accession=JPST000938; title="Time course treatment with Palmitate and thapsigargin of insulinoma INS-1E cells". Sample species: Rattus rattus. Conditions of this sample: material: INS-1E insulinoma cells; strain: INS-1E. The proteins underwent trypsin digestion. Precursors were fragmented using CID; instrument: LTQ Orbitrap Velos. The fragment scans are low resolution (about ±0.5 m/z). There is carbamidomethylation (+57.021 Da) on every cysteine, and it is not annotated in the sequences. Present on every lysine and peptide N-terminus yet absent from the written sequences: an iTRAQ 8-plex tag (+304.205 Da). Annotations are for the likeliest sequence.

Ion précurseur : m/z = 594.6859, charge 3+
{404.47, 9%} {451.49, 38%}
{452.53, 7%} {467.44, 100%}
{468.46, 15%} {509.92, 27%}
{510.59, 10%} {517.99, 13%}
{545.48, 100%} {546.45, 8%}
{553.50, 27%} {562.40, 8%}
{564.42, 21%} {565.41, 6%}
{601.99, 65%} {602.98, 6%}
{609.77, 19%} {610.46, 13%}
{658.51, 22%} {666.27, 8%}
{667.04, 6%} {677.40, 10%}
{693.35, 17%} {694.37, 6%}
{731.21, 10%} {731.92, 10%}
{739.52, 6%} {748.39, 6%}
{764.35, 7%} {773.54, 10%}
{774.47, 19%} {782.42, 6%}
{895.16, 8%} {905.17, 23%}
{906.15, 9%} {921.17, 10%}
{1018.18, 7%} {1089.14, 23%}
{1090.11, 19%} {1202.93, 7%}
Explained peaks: 451.49 (y1); 564.42 (y2); 677.40 (y3); 764.35 (y4); 509.92 (b6^2); 553.50 (b7^2); 609.77 (b8^2); 773.54 (b4-18); 452.53 (y1 iso1); 565.41 (y2 iso1)
Best hit: EVEELNSIIK
ID confidence: 80%
Runners-up: TEMVRPALEK (15%)
The fragments do not clearly separate these candidates.